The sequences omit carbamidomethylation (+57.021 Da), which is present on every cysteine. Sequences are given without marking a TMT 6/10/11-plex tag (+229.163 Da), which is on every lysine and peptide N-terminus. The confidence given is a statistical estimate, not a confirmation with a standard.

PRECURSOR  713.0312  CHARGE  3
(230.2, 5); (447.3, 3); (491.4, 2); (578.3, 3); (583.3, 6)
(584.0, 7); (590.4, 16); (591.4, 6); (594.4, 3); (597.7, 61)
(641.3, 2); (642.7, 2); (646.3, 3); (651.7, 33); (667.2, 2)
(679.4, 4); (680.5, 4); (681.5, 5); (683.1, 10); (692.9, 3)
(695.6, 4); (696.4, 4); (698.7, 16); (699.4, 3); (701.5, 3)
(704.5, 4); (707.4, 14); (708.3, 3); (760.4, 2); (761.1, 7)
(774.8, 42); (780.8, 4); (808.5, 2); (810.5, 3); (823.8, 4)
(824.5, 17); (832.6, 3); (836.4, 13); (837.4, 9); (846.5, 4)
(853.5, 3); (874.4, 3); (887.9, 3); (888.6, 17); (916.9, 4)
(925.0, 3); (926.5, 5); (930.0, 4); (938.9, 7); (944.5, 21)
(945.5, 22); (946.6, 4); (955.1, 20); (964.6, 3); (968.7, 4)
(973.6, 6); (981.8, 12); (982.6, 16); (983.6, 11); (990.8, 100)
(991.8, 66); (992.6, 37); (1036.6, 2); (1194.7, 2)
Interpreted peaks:
m/z 447.3: b2+
m/z 491.4: y4+
m/z 578.3: b3+
m/z 590.4: y5+
m/z 591.4: y5+ isotope
m/z 597.7: b6++
m/z 651.7: y9++
m/z 774.8: b9++
m/z 836.4: b5+
m/z 944.5: y8+
m/z 981.8: b13++
Best candidate: GCMEEKPQEVQTSR
Estimated confidence: firm
Formula: C82[13C]8H151N23[15N]2O30S2
Monoisotopic mass: 2136.0709 Da
Mass error: +0.4 ppm
Matched intensity: 29%
Backbone bonds with an ion: 7 of 13
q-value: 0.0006
Organism: Homo sapiens
Neutral mass: 2136.072 Da
Residues whose order the peaks leave open: G1-C2, P7-E9, Q11-S13

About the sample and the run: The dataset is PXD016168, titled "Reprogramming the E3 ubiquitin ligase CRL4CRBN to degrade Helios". Derived from Homo sapiens. The proteins underwent trypsin digestion. Setup: Orbitrap Fusion Lumos, CID. Fragment masses are of low resolution, good to about 0.5 m/z.